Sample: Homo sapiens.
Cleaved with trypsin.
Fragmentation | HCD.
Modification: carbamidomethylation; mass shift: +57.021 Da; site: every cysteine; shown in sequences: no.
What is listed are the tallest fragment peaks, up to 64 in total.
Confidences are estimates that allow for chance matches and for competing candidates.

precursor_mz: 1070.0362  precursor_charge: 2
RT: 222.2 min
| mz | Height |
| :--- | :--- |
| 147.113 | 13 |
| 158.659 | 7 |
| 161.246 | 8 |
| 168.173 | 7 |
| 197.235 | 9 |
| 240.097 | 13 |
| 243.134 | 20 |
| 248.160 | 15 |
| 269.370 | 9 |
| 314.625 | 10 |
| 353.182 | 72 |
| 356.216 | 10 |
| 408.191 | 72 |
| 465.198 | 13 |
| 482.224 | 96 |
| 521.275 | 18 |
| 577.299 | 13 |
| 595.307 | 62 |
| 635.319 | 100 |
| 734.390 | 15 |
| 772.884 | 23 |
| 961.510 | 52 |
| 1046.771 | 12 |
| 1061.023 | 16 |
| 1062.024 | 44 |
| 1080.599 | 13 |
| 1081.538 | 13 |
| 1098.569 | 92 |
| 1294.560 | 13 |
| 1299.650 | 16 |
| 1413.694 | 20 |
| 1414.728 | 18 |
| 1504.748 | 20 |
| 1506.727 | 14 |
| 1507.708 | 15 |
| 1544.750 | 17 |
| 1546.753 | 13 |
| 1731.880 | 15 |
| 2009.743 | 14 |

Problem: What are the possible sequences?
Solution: (-17.03)-QQLELMDTVHNLVNLCTK (99%)

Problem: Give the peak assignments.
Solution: 147.113 [y1] | 248.160 [y2] | 408.191 [y3] | 521.275 [y4] | 635.319 [y5] | 734.390 [y6] | 961.510 [y8] | 1098.569 [y9] | 1413.694 [y12] | 1544.750 [y13] | 772.884 [y13^2] | 240.097 [b2] | 353.182 [b3] | 482.224 [b4] | 595.307 [b5] | 1504.748 [b13] | 1731.880 [b15] | 1081.538 [y9-NH3] | 465.198 [b4-NH3] | 577.299 [b5-H2O] | 1061.023 [precursor-H2O^2] | 243.134 [internal-LE] | 356.216 [internal-LEL]

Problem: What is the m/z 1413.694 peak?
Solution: m/z 1413.694 represents y12, namely the last 12 residues (DTVHNLVNLCTK), charge 1+.

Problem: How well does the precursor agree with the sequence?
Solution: The theoretical value, m/z 1070.0323, yields a relative error of +3.7 ppm.

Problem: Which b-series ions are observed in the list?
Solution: b2, b3, b4, b5, b13 and b15.